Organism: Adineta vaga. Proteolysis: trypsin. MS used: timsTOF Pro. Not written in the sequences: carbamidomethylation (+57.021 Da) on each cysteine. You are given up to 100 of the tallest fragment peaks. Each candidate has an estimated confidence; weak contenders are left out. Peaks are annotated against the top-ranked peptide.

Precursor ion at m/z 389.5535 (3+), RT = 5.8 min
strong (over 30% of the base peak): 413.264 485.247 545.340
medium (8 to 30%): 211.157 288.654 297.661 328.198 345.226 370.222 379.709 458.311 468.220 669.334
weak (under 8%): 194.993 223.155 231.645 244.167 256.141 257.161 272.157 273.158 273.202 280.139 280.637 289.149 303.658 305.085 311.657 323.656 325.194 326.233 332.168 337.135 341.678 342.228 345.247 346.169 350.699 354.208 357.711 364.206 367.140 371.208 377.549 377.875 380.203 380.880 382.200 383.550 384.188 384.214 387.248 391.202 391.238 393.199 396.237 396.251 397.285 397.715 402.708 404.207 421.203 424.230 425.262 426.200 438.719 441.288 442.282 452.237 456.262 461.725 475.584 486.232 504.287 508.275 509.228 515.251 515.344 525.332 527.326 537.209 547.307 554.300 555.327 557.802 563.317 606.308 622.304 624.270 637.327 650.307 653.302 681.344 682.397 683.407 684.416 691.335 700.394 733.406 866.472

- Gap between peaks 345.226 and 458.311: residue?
  The distance between the peaks is 113.085, which fits the residue mass of leucine or isoleucine (L/I), 113.084.

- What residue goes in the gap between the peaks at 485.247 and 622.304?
  The separation is 137.057, consistent with histidine (H) at residue mass 137.059.

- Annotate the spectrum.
  y3 +AVR: 345.226
y4 +L: 458.311
y5 +S: 545.340
y6 +H: 682.397
b3 +RVN: 370.222
b4 +D: 485.247
b5 +H: 622.304
b5++: 311.657
y2-NH3: 257.161
y3-NH3: 328.198
y4-NH3: 441.288
y5-H2O: 527.326
b4-NH3: 468.220
b6-H2O: 691.335
b6-H2O++: 346.169
b7-H2O++: 402.708
b8-NH3++: 438.719
a3: 342.228
precursor-H2O+++: 383.550

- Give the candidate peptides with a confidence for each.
  RVNDHSLAVR
How sure: 0.98
Competing matches: none close

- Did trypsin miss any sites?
  Missed sites: 1, after R1.

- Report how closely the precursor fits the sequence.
  The calculated value is m/z 389.5511, and the resulting error is +6.0 ppm.

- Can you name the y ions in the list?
  y3, y4, y5 and y6.